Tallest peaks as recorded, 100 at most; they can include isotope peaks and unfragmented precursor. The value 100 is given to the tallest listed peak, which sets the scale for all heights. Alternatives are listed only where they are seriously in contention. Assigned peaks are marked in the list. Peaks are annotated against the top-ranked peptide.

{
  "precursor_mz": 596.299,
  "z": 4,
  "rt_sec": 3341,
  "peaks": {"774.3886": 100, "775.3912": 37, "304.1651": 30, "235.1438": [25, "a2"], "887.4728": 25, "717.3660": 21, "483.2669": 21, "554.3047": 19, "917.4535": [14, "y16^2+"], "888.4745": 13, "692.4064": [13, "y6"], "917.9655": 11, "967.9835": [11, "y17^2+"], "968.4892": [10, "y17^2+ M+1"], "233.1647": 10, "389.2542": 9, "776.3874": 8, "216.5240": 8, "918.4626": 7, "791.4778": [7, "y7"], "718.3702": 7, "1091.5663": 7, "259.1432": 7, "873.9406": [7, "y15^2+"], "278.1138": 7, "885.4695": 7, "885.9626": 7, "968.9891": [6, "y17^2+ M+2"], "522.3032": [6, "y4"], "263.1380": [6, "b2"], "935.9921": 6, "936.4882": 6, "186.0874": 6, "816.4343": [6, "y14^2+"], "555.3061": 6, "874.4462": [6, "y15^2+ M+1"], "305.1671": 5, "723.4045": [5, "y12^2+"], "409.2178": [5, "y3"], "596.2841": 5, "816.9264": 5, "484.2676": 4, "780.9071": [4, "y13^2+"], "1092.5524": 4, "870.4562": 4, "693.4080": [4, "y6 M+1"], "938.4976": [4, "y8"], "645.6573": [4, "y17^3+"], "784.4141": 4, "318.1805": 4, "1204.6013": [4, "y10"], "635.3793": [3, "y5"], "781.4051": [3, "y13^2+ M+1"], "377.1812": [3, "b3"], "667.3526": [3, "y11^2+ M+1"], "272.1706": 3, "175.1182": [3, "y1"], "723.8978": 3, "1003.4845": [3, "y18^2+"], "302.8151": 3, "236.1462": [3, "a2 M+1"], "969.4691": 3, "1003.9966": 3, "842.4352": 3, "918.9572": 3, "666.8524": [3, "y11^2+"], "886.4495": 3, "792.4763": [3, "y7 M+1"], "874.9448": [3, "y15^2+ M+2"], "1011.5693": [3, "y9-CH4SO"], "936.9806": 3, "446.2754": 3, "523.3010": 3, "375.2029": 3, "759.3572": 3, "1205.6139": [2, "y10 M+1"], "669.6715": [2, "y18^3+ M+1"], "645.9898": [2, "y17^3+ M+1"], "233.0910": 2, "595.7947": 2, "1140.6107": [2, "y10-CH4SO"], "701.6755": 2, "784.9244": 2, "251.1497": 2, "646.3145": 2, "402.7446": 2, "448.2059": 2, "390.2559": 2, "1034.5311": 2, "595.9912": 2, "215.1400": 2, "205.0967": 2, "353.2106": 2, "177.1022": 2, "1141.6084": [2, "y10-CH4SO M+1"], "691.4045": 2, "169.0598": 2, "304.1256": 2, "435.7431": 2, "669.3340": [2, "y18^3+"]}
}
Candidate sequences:
- VYNATSDADLKEHM[Oxidation]VGIIFSR: 0.99
Chemical formula: C104H164N28O34S
Monoisotopic mass: 2381.1685 Da
Matched intensity: 28%
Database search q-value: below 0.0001
Protein: E3 ubiquitin-protein ligase MYCBP2 (Mycbp2, Q7TPH6)
Location: 4010-4030
Order not fixed by the main ion series: V1-Y2, E12-H13, F19-S20
Probably co-isolated: VGFIGYAPNPR, 2+, precursor 595.82. Ions: y2 272.1706, b3 304.1651, y4 483.2669, y5 554.3047, y6 717.3660, y7 774.3886, y8 887.4728, y9 1034.5311

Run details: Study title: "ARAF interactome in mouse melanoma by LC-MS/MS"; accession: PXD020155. organism=Mus musculus. Recorded for this sample: strain: NRAS-mutated mouse melanoma cells; material: cultured melanoma cells; medium: HAM F-12 with 10% fetal bovine serum; extract: anti-ARAF immunoprecipitation, on-bead tryptic digest. The peptides come from proteins digested with trypsin. Fragment spectra were generated by HCD and measured on Q Exactive HF-X.